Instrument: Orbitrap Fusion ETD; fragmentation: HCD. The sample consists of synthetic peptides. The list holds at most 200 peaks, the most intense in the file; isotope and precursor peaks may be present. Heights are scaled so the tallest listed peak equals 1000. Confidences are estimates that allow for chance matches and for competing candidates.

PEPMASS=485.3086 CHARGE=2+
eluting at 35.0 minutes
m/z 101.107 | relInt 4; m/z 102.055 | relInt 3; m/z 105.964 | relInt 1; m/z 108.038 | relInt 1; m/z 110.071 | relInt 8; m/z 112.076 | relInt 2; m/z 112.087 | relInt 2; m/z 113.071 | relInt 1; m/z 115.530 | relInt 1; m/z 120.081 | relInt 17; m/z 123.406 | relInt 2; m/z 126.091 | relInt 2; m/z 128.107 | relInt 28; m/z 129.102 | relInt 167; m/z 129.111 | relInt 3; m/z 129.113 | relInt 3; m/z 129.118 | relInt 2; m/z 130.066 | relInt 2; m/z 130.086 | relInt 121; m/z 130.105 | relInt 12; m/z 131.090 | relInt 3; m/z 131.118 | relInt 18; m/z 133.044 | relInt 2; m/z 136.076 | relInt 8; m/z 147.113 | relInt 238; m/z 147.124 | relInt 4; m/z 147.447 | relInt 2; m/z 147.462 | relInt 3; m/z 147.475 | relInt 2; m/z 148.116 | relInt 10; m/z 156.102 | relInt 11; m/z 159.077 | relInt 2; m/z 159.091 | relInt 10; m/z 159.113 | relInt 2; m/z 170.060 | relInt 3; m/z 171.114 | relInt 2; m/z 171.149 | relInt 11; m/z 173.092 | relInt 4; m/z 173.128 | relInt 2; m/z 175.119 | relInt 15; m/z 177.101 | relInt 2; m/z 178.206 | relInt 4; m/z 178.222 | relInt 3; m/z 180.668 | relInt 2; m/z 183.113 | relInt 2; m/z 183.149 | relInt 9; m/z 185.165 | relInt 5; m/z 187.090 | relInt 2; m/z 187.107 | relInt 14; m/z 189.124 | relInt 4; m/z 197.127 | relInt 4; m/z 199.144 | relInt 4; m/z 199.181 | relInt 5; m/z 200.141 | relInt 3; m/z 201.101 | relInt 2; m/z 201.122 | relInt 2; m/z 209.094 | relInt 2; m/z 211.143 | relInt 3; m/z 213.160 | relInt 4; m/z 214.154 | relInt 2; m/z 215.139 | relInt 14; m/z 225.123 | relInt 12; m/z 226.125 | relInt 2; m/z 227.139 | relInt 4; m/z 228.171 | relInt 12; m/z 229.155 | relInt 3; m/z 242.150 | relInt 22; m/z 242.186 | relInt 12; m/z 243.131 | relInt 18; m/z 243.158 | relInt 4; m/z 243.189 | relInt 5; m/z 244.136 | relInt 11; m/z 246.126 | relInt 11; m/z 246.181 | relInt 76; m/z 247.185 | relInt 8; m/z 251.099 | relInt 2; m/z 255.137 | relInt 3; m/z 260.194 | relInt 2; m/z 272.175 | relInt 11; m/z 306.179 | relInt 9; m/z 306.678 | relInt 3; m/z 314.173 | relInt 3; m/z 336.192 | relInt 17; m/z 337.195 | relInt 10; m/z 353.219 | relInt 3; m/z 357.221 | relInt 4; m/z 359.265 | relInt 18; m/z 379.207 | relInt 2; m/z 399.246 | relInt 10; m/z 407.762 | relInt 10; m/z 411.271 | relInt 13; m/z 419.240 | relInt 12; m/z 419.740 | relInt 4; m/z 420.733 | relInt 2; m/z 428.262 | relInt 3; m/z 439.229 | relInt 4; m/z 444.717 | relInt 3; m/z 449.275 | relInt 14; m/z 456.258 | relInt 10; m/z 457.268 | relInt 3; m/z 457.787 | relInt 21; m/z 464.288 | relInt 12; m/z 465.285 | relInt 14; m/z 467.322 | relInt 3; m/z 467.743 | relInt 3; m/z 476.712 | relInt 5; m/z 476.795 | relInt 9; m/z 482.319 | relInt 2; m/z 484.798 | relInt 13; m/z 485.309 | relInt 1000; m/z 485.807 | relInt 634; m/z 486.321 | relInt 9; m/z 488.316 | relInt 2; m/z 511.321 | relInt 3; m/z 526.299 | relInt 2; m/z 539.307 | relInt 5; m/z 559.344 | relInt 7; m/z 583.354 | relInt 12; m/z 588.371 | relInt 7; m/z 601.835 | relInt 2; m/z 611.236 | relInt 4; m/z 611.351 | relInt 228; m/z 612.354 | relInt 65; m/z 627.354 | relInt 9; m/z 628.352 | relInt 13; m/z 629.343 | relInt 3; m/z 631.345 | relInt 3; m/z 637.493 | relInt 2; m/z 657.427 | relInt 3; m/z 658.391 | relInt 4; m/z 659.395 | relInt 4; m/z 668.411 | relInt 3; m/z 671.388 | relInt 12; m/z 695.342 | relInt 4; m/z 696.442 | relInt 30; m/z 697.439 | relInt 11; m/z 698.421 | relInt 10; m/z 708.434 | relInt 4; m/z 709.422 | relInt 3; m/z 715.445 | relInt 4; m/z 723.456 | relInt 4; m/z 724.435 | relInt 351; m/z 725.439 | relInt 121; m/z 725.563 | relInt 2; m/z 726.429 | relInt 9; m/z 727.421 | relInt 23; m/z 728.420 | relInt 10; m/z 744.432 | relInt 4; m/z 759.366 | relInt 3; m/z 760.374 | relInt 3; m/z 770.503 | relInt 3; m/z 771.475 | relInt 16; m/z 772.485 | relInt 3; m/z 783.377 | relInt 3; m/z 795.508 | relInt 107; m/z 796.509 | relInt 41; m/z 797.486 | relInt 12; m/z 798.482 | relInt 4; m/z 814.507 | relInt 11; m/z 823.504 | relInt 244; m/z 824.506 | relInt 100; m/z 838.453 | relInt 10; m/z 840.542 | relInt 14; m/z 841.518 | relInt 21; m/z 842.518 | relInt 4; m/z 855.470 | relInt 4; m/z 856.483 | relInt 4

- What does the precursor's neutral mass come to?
  Taking the proton mass 1.00728 off the m/z and then multiplying by 2 gives 968.603 Da.

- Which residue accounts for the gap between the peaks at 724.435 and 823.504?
  The observed gap, 99.069, agrees with the residue mass of valine (V), 99.068.

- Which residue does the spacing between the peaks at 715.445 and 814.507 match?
  The peaks are 99.062 apart, matching valine (V) with residue mass 99.068.

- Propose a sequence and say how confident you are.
  [+42.0106]-IVRAEIVK
Certainty: high, 85%

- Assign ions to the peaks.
  K immonium: 101.11
E immonium: 102.06
R-NH3 immonium: 112.09
a1: 128.11
y1-H2O: 129.10
a1 13C: 129.11
R immonium: 129.11
y1-NH3: 130.09
y1-NH3 13C: 131.09
y1: 147.11
b1: 156.10
internal IV-CO: 185.17
internal IV: 213.16
y2-H2O: 228.17
y2-NH3: 229.16
y2: 246.18
y2 13C: 247.19
b5++: 306.18
b5++ 13C: 306.68
internal AEI: 314.17
y3: 359.27
y7-NH3++: 399.25
y7++: 407.76
b3: 411.27
internal VRAE: 456.26
b4-NH3: 465.29
p-NH3++: 476.80
p++: 485.31
p++ 13C: 485.81
y5: 559.34
a5: 583.35
b5: 611.35
b5 13C: 612.35
a6: 696.44
a6 13C: 697.44
y6-NH3: 698.42
y6: 715.45
b6: 724.44
b6 13C: 725.44
a7: 795.51
a7 13C: 796.51
y7-NH3: 797.49
y7-NH3 13C: 798.48
y7: 814.51
b7: 823.50
b7 13C: 824.51